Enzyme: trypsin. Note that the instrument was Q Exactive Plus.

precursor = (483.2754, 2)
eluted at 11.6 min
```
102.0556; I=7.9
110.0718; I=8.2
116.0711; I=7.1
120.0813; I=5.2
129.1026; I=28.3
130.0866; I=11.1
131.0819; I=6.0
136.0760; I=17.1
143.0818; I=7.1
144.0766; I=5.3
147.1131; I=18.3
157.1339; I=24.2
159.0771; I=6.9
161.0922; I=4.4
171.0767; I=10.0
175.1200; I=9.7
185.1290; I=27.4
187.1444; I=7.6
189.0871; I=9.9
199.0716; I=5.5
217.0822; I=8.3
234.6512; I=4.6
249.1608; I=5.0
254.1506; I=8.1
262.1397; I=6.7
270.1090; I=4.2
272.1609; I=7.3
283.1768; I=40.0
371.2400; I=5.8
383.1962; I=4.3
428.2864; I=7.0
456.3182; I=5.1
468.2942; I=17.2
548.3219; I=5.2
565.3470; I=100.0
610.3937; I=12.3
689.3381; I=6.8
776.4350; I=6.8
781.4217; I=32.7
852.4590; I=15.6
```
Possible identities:
- IASEPPPVR	confident
Matched intensity: 65%; Cleavages seen: 7 of 8; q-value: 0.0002; Observed mass: 964.536 Da; Stretches of unproven order: P7-V8
Ion assignments:
```
102.0556; I=7.9 imm E
110.0718; I=8.2 n/a
116.0711; I=7.1 n/a
120.0813; I=5.2 n/a
129.1026; I=28.3 n/a
130.0866; I=11.1 n/a
131.0819; I=6.0 int(AS-CO)
136.0760; I=17.1 n/a
143.0818; I=7.1 n/a
144.0766; I=5.3 n/a
147.1131; I=18.3 n/a
157.1339; I=24.2 a2
159.0771; I=6.9 int(AS)
161.0922; I=4.4 n/a
171.0767; I=10.0 n/a
175.1200; I=9.7 y1
185.1290; I=27.4 b2
187.1444; I=7.6 n/a
189.0871; I=9.9 int(SE-CO)
199.0716; I=5.5 int(SE-H2O)
217.0822; I=8.3 int(SE)
234.6512; I=4.6 y4++
249.1608; I=5.0 n/a
254.1506; I=8.1 b3-H2O
262.1397; I=6.7 n/a
270.1090; I=4.2 n/a
272.1609; I=7.3 b3
283.1768; I=40.0 y5++
371.2400; I=5.8 y3
383.1962; I=4.3 b4-H2O
428.2864; I=7.0 n/a
456.3182; I=5.1 n/a
468.2942; I=17.2 y4
548.3219; I=5.2 y5-NH3
565.3470; I=100.0 y5
610.3937; I=12.3 n/a
689.3381; I=6.8 n/a
776.4350; I=6.8 n/a
781.4217; I=32.7 y7
852.4590; I=15.6 y8
```